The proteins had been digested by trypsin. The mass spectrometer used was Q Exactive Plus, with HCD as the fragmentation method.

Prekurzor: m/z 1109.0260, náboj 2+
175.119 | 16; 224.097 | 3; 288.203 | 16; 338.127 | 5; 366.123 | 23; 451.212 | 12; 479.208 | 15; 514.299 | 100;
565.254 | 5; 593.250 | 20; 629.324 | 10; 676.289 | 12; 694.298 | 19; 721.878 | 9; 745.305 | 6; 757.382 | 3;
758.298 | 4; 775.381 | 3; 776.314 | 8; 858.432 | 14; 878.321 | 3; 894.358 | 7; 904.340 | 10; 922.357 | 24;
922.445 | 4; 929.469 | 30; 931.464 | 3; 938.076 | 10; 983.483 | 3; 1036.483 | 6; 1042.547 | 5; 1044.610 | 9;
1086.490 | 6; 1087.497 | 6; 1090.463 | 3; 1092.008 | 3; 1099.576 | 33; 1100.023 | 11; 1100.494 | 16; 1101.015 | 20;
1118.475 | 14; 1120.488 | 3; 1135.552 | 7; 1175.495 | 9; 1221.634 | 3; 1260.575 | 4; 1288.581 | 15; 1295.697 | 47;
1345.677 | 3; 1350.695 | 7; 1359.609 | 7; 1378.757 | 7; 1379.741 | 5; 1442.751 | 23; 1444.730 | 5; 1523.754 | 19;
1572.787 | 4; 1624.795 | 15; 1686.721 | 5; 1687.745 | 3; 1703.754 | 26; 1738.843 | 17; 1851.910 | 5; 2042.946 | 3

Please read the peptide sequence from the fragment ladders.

The neutral mass of the precursor (m/z 1109.0260, 2+) is 2216.037 Da.

Stepping through the y ions from the C-terminus, beginning from water plus a proton (19.018):
y1 175.119: +156.101 = R
y2 288.203: +113.084 = L/I
y4 514.299: +226.096 = maybe E + P; order not shown
y5 629.324: +115.025 = D
y6 757.382: +128.058 = Q
y7 858.432: +101.050 = T
y8 929.469: +71.037 = A
y9 1042.547: +113.078 = L/I
y10 1099.576: +57.029 = G
y12 1295.697: +196.121 = maybe P + V; order not shown
y13 1523.754: +228.057 = C(+125.05)
y14 1624.795: +101.041 = T
y15 1738.843: +114.048 = N
Intact peptide (MH+) less the final y ion: 478.20 = a stretch that the mass alone does not identify

b series from the N-terminal end, starting value H+ (1.007):
b2 366.123: +365.116 = maybe C(+125.05) + H; order not shown
b3 479.208: +113.085 = L/I
b4 593.250: +114.042 = N
b5 694.298: +101.048 = T
b6 922.357: +228.059 = C(+125.05)
b8 1118.475: +196.118 = maybe P + V; order not shown
b9 1175.495: +57.020 = G
b10 1288.581: +113.086 = L/I
b11 1359.609: +71.028 = A
b? 1703.754: +344.145 = a stretch that the mass alone does not identify
b? 2042.946: +339.192 = a stretch that the mass alone does not identify
What is left from the last b ion to MH+ less water: 156.09 = R

The steps fix (365.116 Da)LNTC[+125.0477](196.118 Da)GLATQD(226.096 Da)LR, where a mass stands for residues that they leave open. Any L could be I.

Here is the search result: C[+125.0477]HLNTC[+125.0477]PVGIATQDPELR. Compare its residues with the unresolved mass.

365.116 = C[+125.0477]H (calculated 365.116)
196.118 = PV (calculated 196.121)
226.096 = PE (calculated 226.095)
Its calculated mass is 2216.035 Da, and the precursor gives 2216.037.

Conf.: 0.99
Assignments:
  514.299 y4
  1295.697 y12
  1099.576 y10
  929.469 y8
  1703.754 b14
  922.357 b6
  366.123 b2
  593.250 b4
  1523.754 y13
  694.298 b5
  1738.843 y15
  288.203 y2
  175.119 y1
  1288.581 b10
  479.208 b3
  1624.795 y14
  858.432 y7
  1118.475 b8
  676.289 b5-H2O
  451.212 a3
  1100.023 p-H2O 2+
  904.340 b6-H2O
  629.324 y5
  1175.495 b9
  894.358 a6
  1359.609 b11
  1042.547 y9
  338.127 a2
  1686.721 b14-NH3
  565.254 a4
  2042.946 b17
  757.382 y6